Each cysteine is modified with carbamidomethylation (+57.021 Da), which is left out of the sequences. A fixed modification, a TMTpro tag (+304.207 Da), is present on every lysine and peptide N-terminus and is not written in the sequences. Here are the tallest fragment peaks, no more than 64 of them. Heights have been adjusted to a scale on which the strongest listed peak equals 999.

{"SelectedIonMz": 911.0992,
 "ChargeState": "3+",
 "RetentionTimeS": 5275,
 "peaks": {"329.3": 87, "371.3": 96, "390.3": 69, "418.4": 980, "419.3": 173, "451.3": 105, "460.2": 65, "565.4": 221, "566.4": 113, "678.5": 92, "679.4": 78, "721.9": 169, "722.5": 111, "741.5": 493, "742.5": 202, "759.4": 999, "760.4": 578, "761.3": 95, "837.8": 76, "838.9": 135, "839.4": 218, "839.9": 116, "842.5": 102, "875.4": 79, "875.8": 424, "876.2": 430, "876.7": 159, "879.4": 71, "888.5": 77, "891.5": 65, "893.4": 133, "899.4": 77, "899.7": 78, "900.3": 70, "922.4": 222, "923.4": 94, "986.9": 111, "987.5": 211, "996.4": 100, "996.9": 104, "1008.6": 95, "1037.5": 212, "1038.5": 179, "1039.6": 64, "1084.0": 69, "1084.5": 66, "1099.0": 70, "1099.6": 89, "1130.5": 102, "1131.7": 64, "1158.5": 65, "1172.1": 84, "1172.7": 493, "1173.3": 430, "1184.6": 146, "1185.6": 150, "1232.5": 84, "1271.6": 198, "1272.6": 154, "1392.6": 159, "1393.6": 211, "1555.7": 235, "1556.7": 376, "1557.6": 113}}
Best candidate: LPPEPGLSDSYSFDYPSDMGPR
Certainty: very strong, 99%
Mods: only the fixed ones | Theoretical neutral mass: 2730.2808 Da | Intensity explained: 46% | Precursor neutral mass: 2730.276 Da
Identified fragments: 759.4 y7, 418.4 b1, 760.4 y7+i, 741.5 b4, 922.4 y8, 1037.5 y9, 742.5 b4+i, 1271.6 y11, 419.3 b1+i, 721.9 b11-H2O²⁺, 1272.6 y11+i, 1184.6 y10, 838.9 b13-H2O²⁺, 986.9 b15²⁺ or y18-H2O²⁺, 996.4 y18²⁺, 371.3 b4²⁺ or y7-H2O²⁺, 1008.6 b7, 923.4 y8+i, 329.3 y3, 390.3 a1, 460.2 y4

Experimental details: Sample: Homo sapiens. The sample: material: cultured cells; extract: OOPS interface (RNA-bound proteins); mixed conditions: mesothelioma patient-derived cell lines 7T, 8T, 13T and healthy primary control cells. Enzymatic digestion was performed using trypsin. The instrument was Orbitrap Fusion Lumos, and the fragmentation method was CID. Fragments were measured at unit resolution, so match them within 0.5 m/z.